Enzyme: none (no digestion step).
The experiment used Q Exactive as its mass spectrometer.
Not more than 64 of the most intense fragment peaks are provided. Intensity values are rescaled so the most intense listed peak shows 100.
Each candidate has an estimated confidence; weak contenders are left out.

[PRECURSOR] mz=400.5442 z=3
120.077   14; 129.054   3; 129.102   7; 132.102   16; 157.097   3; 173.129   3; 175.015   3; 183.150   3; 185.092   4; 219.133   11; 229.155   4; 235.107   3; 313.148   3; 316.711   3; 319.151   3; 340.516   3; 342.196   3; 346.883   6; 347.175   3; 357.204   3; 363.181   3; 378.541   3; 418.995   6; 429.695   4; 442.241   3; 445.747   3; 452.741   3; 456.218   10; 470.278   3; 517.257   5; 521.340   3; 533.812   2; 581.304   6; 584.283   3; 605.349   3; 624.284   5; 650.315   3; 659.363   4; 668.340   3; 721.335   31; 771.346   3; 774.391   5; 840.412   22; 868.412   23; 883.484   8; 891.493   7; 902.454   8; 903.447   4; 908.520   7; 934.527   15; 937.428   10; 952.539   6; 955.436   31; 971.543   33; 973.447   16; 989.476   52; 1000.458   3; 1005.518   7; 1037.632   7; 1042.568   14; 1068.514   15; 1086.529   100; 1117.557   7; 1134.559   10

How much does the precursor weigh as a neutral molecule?
1198.611 Da, found by subtracting 1.00728 from the m/z and multiplying the difference by 3.

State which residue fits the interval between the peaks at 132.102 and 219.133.
A residue mass of 87.032, that of serine (S), matches the observed gap of 87.031.

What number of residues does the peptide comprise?
10 residues long.

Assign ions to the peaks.
y1 at 132.102 | y2 at 219.133 | y5 at 659.363 | y6 at 774.391 | y7 at 902.454 | y8 at 989.476 | y9 at 1086.529 | b9 at 1068.514 | a2 at 183.150 | int PSQ at 313.148 | int PSQDRH at 721.335

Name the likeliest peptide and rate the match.
* LPSQDRHFSL, 99%

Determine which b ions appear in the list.
b9.

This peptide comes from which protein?
Zinc finger and SCAN domain-containing protein 30 (ZSCAN30, Q86W11), residues 250 to 259.

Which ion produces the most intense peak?
Identity of m/z 1086.529: y9 - the last 9 residues (PSQDRHFSL), charge 1+.

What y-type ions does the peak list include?
y1, y2, y5, y6, y7, y8 and y9.